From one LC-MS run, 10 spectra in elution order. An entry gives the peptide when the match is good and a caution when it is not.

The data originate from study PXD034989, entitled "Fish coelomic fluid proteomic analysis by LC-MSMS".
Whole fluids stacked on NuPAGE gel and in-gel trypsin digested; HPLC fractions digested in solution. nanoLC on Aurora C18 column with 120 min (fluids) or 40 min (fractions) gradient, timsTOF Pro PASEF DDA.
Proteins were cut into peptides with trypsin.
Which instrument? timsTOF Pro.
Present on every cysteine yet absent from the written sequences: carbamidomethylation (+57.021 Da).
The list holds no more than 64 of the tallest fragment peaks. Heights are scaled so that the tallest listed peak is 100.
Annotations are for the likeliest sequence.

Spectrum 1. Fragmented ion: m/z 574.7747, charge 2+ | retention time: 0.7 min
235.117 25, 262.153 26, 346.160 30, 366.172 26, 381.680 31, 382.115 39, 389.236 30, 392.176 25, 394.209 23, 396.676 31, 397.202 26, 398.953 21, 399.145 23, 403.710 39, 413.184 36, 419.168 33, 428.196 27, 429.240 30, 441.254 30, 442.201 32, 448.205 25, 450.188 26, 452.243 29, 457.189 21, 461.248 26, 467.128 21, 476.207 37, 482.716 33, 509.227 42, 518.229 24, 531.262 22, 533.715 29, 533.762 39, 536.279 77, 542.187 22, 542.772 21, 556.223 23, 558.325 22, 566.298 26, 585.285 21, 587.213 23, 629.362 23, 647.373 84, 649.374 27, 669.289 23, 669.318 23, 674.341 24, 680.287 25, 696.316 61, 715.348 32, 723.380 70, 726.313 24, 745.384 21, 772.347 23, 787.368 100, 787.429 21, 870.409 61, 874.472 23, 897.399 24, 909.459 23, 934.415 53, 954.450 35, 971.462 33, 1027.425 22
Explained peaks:
ion	m/z
y3 +LEK	389.236
y4 +M[+15.9949]	536.279
y6 +NH	787.368
y7 +M[+15.9949]	934.415
y8(2+) +T	518.229
b4	476.207
y7-CH4SO	870.409
y8-H2O(2+)	509.227
b7-H2O(2+)	428.196
parent-CH4SO(2+)	542.772
Candidate sequences:
1) ITM[+15.9949]NHM[+15.9949]LEK (0.60)
2) anything else (0.40)

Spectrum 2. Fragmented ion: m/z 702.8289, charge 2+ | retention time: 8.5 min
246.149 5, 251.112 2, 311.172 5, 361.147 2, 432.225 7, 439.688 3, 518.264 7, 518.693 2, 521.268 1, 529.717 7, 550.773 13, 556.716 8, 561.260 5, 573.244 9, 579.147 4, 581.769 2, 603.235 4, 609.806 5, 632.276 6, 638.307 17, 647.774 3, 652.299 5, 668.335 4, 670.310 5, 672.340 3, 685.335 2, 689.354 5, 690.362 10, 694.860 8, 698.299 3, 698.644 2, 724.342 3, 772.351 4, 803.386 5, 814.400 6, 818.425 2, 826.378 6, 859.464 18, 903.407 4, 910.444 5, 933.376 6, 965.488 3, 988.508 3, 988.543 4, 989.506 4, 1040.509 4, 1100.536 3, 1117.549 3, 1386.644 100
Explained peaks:
ion	m/z
y3 +QER	432.225
y4 +E	561.260
y5 +K	689.354
y7 +GL	859.464
y8 +E	988.508
y9 +E	1117.549
y10(2+) +T	609.806
y11(2+) +G	638.307
b6	603.235
y5-NH3	672.340
y9-NH3	1100.536
y9-NH3(2+)	550.773
b7-H2O	698.299
b8-H2O	826.378
Candidate sequences:
1) EGTEEGLKEQER (0.99)
Theoretical neutral mass: 1403.6529 Da
Precursor mass error: -6.8 ppm

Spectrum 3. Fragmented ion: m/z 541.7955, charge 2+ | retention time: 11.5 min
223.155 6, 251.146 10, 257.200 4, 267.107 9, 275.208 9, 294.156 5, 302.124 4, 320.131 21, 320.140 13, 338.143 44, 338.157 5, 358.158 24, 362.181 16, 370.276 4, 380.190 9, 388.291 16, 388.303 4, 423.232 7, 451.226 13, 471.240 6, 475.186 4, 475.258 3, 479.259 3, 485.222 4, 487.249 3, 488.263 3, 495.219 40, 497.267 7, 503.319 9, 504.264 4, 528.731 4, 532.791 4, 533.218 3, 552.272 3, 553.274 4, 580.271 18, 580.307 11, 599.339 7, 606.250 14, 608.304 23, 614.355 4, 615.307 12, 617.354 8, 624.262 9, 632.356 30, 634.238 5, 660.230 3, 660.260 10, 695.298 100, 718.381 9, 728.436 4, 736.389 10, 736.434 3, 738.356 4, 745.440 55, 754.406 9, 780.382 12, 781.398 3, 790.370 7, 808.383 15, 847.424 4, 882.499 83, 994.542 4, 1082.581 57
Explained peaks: none
Candidate sequences: not identified

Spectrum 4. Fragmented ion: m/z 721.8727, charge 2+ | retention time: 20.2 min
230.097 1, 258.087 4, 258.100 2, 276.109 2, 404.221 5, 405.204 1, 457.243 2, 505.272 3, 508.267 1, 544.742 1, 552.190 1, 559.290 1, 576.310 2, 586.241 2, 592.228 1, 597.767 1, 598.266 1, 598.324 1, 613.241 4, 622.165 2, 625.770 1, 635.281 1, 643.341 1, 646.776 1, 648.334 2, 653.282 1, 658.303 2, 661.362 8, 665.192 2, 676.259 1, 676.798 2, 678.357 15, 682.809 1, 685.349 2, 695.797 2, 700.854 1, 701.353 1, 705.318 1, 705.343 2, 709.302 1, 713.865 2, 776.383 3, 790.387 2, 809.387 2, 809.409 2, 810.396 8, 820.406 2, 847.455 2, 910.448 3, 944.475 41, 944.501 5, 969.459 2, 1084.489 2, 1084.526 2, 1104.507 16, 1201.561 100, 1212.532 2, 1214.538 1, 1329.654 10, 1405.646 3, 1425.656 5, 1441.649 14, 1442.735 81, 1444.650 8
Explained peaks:
ion	m/z
y7	661.362
y8 +D	776.383
y10 +PA	944.475
y11 +C	1104.507
y12 +P	1201.561
y13 +K	1329.654
parent	1442.735
int. PC-CO	230.097
int. PC	258.087
Candidate sequences:
1) LKPCPADGSVGSVR (0.90)
Theoretical neutral mass: 1441.7347 Da
Precursor mass error: -2.7 ppm

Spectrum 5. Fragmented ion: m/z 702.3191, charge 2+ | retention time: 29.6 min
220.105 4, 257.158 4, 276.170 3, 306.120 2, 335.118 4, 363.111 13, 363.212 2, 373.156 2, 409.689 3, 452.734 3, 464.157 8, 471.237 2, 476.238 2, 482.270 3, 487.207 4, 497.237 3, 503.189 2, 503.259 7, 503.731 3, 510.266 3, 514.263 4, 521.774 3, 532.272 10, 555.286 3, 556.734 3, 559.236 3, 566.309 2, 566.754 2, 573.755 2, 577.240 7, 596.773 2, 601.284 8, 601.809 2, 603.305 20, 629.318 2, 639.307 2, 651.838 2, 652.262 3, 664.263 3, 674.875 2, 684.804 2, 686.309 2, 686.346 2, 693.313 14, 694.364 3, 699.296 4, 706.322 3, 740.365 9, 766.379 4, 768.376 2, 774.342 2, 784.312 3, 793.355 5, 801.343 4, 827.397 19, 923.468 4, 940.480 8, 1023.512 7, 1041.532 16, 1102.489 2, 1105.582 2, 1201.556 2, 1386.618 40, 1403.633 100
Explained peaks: none
Candidate sequences: unidentified

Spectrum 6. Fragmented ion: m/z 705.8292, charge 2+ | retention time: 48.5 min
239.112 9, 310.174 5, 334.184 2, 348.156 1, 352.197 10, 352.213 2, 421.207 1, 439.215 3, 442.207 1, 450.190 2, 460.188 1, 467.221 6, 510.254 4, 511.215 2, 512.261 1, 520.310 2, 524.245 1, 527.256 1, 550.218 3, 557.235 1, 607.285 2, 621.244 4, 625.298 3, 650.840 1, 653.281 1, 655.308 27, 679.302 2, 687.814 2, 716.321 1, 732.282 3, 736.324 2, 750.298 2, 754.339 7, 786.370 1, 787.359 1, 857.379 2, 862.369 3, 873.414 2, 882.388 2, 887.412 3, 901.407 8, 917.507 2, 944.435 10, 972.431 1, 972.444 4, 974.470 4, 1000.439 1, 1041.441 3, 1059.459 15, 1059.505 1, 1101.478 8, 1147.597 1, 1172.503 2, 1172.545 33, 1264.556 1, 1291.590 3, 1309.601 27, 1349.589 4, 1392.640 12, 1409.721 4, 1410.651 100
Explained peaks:
ion	m/z
y7	887.412
y8 +G	944.435
y9 +D	1059.459
y10 +L	1172.545
y11 +H	1309.601
y11(2+)	655.308
b2 +TH	239.112
b3 +L	352.197
b4 +D	467.221
b5 +G	524.245
y9-H2O	1041.441
y11-H2O	1291.590
b3-H2O	334.184
parent	1410.651
Candidate sequences:
1) THLDGLMAHEMR (0.75)
2) anything else (0.25)

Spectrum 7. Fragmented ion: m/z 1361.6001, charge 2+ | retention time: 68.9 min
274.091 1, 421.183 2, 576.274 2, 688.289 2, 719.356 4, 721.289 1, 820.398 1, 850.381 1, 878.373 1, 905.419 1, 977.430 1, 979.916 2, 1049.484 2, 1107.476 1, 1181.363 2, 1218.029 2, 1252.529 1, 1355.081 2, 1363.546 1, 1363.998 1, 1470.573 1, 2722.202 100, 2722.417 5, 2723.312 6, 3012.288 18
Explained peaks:
ion	m/z
y3 +DMR	421.183
y6 +ALN	719.356
y7 +T	820.398
y10 +GDD	1107.476
b8	878.373
b9 +V	977.430
a8	850.381
parent	2722.202
Candidate sequences:
1) GICGIETM[+15.9949]VEQPQGVGDDTALNDMR (0.90)
Theoretical neutral mass: 2721.2044 Da
Precursor mass error: -6.9 ppm

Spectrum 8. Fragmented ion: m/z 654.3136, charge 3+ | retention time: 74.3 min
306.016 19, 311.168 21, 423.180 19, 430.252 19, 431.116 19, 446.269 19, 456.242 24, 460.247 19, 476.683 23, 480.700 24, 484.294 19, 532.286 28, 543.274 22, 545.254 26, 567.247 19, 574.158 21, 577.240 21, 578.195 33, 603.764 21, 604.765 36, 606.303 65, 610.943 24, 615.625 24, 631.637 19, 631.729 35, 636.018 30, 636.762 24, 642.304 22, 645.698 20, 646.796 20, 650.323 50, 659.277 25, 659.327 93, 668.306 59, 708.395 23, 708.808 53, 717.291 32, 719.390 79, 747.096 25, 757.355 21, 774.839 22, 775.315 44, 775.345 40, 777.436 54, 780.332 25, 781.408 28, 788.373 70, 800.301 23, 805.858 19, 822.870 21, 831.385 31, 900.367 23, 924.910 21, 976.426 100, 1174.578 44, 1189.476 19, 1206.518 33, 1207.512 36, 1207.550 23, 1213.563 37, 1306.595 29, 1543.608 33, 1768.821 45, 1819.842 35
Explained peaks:
ion	m/z
y5	659.327
y6 +E	788.373
y8 +GM	976.426
y10 +TE	1206.518
y10(2+)	603.764
y13(2+) +DQV	774.839
y14(2+) +L	831.385
y5-NH3	642.304
y12-NH3(2+)	708.808
y14-NH3(2+)	822.870
int. LDQV	456.242
y13(2+)+i	775.345
y10+i	1207.512
Candidate sequences:
1) IWLDQVTEGMEHNFNK (0.90)
Theoretical neutral mass: 1959.9149 Da
Precursor mass error: +2.1 ppm

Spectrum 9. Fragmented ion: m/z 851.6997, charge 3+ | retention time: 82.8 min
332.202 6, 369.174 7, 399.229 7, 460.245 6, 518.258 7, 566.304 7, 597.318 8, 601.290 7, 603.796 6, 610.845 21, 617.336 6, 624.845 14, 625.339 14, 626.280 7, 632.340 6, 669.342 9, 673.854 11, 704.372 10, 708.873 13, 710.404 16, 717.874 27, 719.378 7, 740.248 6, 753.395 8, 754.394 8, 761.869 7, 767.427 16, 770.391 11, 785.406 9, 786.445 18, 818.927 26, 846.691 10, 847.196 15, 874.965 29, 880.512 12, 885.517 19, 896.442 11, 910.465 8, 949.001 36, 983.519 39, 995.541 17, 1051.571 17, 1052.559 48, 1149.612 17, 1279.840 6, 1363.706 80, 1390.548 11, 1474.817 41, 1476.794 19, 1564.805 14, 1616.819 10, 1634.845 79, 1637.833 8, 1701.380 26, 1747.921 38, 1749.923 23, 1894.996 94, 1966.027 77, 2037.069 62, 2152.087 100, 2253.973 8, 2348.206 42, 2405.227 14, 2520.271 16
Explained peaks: none
Candidate sequences:
1) ANLELGSQQSCCGDDPPAMGFEK[+42.0106] (0.40)
2) anything else (0.60)

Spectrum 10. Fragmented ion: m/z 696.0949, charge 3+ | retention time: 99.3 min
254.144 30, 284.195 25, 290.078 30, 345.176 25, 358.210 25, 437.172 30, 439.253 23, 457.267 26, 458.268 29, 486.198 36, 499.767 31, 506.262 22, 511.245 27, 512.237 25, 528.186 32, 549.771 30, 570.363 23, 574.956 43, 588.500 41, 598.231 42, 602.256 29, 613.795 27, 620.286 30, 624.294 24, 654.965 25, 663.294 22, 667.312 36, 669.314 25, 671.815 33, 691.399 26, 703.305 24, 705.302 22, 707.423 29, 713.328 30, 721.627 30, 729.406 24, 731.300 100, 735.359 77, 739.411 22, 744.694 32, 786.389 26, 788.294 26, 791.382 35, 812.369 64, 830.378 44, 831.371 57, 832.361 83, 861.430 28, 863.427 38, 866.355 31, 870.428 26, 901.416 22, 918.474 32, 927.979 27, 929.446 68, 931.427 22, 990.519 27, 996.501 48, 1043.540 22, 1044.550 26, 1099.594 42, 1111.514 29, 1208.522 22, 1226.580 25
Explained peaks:
ion	m/z
y7(2+)	439.253
b3 +GLL	284.195
Candidate sequences:
1) GLLVTTLAITIIGM[+15.9949]LVWKK (0.40)
2) anything else (0.60)